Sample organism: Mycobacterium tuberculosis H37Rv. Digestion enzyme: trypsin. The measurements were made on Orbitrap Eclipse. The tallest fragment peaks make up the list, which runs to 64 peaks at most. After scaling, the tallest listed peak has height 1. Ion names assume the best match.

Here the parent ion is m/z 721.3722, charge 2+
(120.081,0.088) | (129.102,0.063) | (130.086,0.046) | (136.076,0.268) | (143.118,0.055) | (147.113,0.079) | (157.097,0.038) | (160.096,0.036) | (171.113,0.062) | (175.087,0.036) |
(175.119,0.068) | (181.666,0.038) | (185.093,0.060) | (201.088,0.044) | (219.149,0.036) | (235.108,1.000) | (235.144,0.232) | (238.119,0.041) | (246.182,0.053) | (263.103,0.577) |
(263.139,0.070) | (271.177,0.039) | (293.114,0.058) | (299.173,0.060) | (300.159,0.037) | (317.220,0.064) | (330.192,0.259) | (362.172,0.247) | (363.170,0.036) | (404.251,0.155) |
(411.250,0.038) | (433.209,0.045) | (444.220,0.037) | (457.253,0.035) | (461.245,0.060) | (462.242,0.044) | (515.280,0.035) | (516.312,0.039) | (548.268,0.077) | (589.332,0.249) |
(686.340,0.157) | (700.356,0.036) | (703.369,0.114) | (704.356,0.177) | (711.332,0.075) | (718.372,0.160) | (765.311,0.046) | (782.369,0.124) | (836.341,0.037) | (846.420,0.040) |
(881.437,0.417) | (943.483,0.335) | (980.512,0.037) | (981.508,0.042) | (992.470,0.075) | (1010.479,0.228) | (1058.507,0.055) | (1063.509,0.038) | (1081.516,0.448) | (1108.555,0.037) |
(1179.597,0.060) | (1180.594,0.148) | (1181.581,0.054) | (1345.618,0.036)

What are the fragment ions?
129.102 = y1-H2O+ | 130.086 = y1-NH3+ | 136.076 = Y immonium | 147.113 = y1+ | 235.144 = a2+ | 263.139 = b2+ | 299.173 = int. VAGA | 444.220 = b5-H2O+ | 548.268 = y5+ | 711.332 = y6+ | 782.369 = y7+ | 881.437 = y8+ | 980.512 = y9+ | 981.508 = b10+ | 1108.555 = y11+ | 1179.597 = y12+

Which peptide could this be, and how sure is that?
YVAGAVVAYSNEAK
Confidence: 0.99
Probable second peptide in the scan: DFVAEYEGQSAVK/2 at m/z 721.84, with 246.182 = y2+ | 263.103 = b2+ | 317.220 = y3+ | 362.172 = b3+ | 404.251 = y4+ | 433.209 = b4+ | 589.332 = y6+ | 718.372 = y7+ | 1010.479 = y9+ | 1081.516 = y10+ | 1180.594 = y11+